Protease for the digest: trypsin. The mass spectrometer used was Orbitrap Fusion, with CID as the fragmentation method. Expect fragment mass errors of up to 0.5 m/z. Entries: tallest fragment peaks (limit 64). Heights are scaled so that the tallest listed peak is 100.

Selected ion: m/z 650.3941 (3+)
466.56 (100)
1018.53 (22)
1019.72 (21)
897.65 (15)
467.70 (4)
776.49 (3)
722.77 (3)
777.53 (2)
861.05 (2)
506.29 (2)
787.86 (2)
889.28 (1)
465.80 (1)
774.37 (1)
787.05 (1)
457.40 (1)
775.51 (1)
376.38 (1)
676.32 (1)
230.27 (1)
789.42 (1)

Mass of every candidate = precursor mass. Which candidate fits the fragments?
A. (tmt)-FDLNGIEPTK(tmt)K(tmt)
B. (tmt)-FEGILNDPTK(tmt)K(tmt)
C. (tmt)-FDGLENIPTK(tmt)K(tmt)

Option B: (tmt)-FEGILNDPTK(tmt)K(tmt). Matched b and y ions stand at 7 for A, 9 for B and 5 for C.

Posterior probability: 99%
Marked peaks: 466.56 is y4²⁺, 506.29 is b2, 722.77 is y9²⁺, 789.42 is b5, 1018.53 is b7